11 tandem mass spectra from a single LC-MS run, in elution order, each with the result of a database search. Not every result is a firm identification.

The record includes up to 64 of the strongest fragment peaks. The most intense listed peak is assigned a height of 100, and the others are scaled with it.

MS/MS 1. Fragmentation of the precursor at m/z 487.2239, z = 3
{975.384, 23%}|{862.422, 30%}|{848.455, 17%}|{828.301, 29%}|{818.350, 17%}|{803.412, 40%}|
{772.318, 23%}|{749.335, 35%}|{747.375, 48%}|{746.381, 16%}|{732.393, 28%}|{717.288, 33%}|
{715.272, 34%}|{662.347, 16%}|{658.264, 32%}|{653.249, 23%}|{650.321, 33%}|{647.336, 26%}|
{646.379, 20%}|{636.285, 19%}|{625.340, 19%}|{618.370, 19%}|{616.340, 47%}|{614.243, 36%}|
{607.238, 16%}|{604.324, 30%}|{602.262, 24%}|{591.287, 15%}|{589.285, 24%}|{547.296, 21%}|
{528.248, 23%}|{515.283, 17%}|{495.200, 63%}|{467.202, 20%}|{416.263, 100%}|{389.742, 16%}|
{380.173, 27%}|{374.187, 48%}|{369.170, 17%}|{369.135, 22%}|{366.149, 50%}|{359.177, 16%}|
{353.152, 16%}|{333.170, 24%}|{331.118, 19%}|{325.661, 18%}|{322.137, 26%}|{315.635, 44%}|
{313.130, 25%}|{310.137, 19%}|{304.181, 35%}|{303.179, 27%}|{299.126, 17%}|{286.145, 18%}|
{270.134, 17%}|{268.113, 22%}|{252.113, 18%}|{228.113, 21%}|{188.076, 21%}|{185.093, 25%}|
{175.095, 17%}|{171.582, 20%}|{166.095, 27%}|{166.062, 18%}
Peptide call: none found

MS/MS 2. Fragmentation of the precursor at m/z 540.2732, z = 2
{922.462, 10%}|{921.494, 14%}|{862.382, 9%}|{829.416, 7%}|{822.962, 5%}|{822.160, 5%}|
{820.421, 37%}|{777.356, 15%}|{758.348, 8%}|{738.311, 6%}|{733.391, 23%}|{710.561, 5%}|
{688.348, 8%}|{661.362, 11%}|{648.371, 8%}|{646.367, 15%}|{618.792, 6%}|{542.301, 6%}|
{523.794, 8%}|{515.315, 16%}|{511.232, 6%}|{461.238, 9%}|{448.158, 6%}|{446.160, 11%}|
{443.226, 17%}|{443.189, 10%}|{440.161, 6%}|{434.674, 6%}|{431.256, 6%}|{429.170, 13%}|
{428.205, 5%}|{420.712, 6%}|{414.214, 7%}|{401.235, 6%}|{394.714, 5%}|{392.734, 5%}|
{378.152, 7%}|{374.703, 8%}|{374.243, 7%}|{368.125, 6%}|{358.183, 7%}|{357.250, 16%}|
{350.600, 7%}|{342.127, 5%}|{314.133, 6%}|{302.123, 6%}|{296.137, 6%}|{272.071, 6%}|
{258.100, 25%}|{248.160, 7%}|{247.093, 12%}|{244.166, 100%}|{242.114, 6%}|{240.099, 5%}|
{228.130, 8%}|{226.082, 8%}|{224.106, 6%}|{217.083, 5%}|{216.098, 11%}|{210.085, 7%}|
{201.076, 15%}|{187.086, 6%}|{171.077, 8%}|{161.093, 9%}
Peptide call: no peptide assigned

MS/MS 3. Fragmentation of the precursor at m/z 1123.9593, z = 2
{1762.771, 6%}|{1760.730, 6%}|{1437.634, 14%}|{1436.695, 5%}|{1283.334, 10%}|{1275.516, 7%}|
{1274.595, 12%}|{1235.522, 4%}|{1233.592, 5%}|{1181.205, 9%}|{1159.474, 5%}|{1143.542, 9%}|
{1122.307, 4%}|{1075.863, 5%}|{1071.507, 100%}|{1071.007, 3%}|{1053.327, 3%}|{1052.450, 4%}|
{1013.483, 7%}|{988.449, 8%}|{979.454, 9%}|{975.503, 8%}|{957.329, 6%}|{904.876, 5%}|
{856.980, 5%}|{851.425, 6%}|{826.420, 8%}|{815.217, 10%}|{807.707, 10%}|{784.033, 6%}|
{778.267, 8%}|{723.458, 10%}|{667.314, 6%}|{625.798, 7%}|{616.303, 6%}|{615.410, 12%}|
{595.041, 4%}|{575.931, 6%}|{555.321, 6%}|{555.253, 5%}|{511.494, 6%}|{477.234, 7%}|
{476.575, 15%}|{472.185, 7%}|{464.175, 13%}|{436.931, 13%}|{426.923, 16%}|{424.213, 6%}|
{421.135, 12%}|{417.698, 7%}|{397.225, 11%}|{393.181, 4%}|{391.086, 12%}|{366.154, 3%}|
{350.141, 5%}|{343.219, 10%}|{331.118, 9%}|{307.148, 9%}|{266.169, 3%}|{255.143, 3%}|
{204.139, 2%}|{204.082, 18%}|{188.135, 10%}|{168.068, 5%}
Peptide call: none found

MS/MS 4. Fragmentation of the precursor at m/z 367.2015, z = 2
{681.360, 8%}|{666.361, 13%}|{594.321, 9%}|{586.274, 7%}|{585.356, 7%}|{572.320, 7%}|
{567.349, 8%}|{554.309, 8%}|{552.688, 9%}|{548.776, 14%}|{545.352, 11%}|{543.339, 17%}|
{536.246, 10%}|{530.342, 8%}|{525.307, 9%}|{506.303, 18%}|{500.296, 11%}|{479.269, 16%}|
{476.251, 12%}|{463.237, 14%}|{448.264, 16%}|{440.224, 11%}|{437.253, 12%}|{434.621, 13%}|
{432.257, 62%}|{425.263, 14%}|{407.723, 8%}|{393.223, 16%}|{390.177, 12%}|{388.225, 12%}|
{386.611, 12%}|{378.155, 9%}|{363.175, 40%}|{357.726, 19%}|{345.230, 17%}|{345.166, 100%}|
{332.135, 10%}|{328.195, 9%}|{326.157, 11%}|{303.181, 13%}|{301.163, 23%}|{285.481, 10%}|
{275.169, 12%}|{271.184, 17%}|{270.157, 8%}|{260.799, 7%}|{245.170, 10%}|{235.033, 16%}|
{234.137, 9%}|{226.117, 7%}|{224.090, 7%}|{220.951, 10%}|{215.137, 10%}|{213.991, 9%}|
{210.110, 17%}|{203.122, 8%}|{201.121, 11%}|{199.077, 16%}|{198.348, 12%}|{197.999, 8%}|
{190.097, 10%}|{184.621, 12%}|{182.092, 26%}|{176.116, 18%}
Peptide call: no reliable match

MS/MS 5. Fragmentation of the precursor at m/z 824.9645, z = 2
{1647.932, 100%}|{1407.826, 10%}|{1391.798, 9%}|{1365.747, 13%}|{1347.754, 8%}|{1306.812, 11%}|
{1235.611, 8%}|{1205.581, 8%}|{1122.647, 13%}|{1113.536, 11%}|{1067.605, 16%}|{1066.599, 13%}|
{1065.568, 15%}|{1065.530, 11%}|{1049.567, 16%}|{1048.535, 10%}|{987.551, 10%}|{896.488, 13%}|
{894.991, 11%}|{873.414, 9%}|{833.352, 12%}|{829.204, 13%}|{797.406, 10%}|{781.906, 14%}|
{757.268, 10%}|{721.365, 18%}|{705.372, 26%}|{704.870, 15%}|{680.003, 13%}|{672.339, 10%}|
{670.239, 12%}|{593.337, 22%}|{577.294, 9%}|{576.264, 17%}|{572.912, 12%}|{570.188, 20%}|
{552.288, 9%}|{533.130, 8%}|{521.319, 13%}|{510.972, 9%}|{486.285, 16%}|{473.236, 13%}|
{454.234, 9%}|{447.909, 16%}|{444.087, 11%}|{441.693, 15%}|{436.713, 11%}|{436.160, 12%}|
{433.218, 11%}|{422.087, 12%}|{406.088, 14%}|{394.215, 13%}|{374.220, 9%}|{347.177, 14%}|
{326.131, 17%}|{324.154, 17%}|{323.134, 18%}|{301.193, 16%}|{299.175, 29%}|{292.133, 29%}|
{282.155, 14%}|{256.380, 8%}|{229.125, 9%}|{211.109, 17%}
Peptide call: unassigned

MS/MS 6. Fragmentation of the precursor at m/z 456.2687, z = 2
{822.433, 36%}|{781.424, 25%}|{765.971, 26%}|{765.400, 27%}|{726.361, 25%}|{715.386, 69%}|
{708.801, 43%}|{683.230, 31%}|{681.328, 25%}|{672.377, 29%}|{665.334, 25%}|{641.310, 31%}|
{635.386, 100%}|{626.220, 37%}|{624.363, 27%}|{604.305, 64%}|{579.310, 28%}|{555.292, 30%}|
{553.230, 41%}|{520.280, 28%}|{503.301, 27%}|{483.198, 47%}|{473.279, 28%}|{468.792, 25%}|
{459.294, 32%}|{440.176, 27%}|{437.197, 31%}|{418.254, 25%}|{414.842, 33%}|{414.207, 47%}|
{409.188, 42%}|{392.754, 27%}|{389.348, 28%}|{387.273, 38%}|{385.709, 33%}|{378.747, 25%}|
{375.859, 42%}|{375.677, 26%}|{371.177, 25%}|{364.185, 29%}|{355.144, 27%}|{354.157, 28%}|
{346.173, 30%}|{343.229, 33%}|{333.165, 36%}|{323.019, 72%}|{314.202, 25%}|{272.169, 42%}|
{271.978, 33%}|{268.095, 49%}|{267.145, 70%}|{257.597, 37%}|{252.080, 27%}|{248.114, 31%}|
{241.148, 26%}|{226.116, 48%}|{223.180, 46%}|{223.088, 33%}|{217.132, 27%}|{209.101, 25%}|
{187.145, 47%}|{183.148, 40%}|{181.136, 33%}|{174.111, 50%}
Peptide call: not identified

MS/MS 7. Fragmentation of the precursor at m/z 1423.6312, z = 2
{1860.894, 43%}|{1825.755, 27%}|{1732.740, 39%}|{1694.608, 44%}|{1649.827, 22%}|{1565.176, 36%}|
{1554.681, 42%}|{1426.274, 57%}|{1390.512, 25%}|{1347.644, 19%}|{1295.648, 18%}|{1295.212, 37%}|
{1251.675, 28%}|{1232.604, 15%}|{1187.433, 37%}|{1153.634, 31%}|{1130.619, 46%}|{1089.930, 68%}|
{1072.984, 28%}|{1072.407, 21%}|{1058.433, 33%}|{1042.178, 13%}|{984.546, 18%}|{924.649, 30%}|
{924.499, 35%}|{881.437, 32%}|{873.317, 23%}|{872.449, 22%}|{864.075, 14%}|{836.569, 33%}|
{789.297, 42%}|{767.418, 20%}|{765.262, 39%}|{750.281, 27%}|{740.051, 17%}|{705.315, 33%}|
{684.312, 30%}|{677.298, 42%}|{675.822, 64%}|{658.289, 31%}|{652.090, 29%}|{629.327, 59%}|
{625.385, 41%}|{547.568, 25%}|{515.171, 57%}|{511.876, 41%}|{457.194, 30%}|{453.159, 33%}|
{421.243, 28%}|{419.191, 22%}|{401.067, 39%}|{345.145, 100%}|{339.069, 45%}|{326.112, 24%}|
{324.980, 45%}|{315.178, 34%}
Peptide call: no peptide assigned

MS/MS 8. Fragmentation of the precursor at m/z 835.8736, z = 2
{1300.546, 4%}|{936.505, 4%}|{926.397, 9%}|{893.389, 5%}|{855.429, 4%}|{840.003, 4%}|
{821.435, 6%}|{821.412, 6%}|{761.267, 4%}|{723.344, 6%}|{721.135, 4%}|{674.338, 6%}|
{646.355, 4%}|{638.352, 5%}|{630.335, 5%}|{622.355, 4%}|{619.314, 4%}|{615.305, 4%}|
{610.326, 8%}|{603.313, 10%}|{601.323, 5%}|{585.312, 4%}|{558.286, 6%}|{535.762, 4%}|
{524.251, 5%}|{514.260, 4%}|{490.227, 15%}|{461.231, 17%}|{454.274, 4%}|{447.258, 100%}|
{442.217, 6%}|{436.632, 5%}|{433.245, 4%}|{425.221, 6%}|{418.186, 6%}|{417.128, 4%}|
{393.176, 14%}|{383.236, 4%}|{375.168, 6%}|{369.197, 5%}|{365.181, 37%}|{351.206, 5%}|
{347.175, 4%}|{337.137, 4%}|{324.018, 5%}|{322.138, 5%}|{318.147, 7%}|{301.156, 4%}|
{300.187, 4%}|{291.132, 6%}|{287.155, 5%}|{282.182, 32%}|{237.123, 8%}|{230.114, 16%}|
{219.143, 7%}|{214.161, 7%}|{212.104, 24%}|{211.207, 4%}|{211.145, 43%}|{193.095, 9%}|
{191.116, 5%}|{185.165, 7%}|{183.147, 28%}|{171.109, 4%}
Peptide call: unknown

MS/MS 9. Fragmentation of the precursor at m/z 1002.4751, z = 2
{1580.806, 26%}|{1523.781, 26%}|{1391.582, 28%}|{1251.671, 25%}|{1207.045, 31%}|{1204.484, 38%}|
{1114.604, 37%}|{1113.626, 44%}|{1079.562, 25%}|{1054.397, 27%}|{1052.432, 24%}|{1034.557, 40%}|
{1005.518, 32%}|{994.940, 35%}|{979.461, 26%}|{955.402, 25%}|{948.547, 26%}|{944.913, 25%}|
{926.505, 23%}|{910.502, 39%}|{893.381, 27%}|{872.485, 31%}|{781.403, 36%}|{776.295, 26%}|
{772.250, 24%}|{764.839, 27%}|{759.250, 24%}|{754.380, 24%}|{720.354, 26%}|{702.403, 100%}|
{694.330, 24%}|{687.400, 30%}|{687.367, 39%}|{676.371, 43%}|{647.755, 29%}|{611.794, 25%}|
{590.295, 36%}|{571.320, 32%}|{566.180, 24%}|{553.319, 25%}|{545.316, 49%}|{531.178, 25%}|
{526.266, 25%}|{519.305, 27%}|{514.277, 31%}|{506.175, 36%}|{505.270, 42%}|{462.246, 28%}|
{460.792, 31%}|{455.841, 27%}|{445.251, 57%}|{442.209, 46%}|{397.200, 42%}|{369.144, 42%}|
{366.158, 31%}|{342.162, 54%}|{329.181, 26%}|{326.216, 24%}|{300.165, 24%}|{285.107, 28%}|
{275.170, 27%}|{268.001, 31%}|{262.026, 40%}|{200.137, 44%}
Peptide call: none found

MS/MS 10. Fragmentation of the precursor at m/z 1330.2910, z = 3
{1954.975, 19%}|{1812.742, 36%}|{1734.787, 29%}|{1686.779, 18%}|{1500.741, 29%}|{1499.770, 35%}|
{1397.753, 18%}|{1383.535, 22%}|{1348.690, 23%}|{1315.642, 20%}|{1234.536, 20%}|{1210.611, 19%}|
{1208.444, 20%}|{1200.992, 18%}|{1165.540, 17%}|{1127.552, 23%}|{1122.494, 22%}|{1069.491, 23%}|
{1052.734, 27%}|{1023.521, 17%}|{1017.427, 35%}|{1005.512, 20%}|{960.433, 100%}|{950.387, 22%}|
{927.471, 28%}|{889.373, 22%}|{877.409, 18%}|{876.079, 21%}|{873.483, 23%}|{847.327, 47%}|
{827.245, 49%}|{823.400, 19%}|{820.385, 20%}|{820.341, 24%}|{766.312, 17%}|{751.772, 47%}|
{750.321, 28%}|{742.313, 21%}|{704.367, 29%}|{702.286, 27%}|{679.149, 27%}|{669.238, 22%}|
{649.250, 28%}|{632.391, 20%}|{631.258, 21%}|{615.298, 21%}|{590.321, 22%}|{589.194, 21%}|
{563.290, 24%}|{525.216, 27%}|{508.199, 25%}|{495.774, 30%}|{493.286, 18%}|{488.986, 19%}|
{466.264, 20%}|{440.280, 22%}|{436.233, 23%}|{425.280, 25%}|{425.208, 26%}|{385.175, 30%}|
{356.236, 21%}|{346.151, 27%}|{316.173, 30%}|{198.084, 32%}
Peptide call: not identified

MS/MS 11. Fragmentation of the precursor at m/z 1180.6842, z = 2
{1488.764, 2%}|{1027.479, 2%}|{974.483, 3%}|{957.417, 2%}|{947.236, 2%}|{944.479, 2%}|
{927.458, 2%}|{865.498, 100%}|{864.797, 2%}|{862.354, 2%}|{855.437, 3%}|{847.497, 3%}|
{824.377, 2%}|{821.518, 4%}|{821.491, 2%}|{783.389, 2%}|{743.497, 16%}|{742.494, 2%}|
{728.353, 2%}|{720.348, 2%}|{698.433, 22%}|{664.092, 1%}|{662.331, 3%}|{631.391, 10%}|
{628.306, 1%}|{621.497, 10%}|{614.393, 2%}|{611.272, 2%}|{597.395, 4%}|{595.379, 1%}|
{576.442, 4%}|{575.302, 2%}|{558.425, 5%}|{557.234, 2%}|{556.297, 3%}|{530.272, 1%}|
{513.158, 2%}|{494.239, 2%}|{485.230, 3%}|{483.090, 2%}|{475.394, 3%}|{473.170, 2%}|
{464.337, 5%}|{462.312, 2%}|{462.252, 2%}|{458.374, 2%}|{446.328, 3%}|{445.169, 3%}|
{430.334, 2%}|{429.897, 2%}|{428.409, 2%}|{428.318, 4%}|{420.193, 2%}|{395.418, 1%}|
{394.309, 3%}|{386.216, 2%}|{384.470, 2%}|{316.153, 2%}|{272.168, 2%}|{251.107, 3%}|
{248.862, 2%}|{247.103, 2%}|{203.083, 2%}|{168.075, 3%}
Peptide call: unidentified

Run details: Origin (species): Rattus norvegicus. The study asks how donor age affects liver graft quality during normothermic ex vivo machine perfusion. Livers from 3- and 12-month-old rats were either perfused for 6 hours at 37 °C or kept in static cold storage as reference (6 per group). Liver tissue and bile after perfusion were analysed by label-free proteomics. Liver tissue homogenized and lyophilized; bile after 6 h perfusion; FASP digestion and desalting; nanoHPLC (UltiMate 3000) coupled to ESI-QTOF Impact II; ProteinScape label-free quantification, emPAI for bile. Experimental condition: strain: Sprague-Dawley; material: liver tissue. Cleaved with trypsin. The instrument used was impact II.